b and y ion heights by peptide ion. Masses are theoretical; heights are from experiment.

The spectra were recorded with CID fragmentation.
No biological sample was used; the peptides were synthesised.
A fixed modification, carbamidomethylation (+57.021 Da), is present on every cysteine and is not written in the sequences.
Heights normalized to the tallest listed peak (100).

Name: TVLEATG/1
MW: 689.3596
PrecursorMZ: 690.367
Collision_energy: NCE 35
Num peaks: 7
201.123 1 b2
314.207 18 b3
377.167 7 y4
443.250 21 b4
490.251 21 y5
514.287 63 b5
615.335 100 b6

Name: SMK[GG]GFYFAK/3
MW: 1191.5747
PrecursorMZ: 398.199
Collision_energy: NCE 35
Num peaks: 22
147.113 3 y1
183.113 2 y3²⁺
218.150 5 y2
219.080 16 b2
231.112 14 b3²⁺
259.623 7 b4²⁺
264.644 13 y4²⁺
333.157 14 b5²⁺
338.179 6 y5²⁺
365.218 29 y3
366.689 6 y6²⁺
414.689 19 b6²⁺
461.218 4 b3
488.223 100 b7²⁺
518.239 5 b4
523.742 5 b8²⁺
528.282 46 y4
553.279 6 y8²⁺
665.308 7 b5
675.350 4 y5
732.372 10 y6
828.371 1 b6

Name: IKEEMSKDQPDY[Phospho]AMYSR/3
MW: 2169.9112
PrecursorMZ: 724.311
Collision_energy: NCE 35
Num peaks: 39
242.186 8 b2
250.639 3 b4²⁺
262.151 4 y2
314.150 1 y5²⁺
359.676 4 b6²⁺
371.229 6 b3
423.723 7 b7²⁺
425.214 12 y3
435.664 2 y6²⁺
481.237 3 b8²⁺
500.271 6 b4
541.704 60 y8²⁺
545.266 9 b9²⁺
556.255 18 y4
593.792 3 b10²⁺
605.734 4 y9²⁺
627.292 15 y5
631.312 9 b5
651.306 21 b11²⁺
663.247 8 y10²⁺
718.344 9 b6
770.811 33 y12²⁺
772.821 8 b12²⁺
808.339 7 b13²⁺
836.331 32 y13²⁺
846.439 4 b7
870.322 17 y6
873.859 4 b14²⁺
900.852 20 y14²⁺
955.391 3 b15²⁺
961.466 9 b8
965.373 100 y15²⁺
985.349 5 y7
998.907 2 b16²⁺
1029.421 4 y16²⁺
1082.401 30 y8
1089.525 20 b9
1301.604 3 b11
1325.487 5 y10

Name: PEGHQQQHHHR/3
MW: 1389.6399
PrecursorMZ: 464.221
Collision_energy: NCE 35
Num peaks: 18
175.119 8 y1
225.122 5 y3²⁺
227.103 10 b2
284.124 5 b3
312.178 12 y2
339.154 5 b6²⁺
357.681 5 y5²⁺
403.183 8 b7²⁺
421.183 18 b4
421.710 8 y6²⁺
449.237 12 y3
485.739 5 y7²⁺
540.242 12 b9²⁺
554.269 12 y8²⁺
582.780 100 y9²⁺
608.771 8 b10²⁺
647.301 32 y10²⁺
805.359 2 b7

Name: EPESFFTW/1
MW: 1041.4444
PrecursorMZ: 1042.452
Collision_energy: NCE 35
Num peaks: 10
306.145 3 y2
443.177 6 b4
453.213 12 y3
590.246 21 b5
600.282 6 y4
687.314 9 y5
737.314 79 b6
816.356 6 y6
838.362 100 b7
913.409 6 y7

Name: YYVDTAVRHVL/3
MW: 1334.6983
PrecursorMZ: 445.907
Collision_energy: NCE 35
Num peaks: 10
327.134 16 b2
368.229 3 y3
398.245 10 y7²⁺
426.202 3 b3
455.759 8 y8²⁺
505.293 100 y9²⁺
541.229 2 b4
553.275 5 b9²⁺
586.825 19 y10²⁺
602.809 4 b10²⁺

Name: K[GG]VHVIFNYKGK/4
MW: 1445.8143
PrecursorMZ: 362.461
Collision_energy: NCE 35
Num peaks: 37
147.113 2 y1
166.618 1 y3²⁺
204.134 12 y2
231.147 4 b5³⁺
240.140 26 b3²⁺
248.150 9 y4²⁺
252.806 1 y6³⁺
280.169 9 b6³⁺
289.674 42 b4²⁺
290.501 4 y7³⁺
305.171 8 y5²⁺
318.184 5 b7³⁺
323.524 31 y8³⁺
332.229 17 y3
342.214 13 b2
346.216 9 b5²⁺
369.210 44 y9³⁺
372.538 1 b8³⁺
378.706 39 y6²⁺
402.233 18 y10³⁺
415.236 4 b9³⁺
419.750 14 b6²⁺
434.244 9 b10³⁺
435.248 100 y7²⁺
476.772 8 b7²⁺
479.272 26 b3
484.782 71 y8²⁺
495.293 14 y4
553.311 30 y9²⁺
558.303 2 b8²⁺
578.341 5 b4
602.846 60 y10²⁺
609.336 21 y5
622.351 2 b9²⁺
691.425 3 b5
756.404 34 y6
869.488 2 y7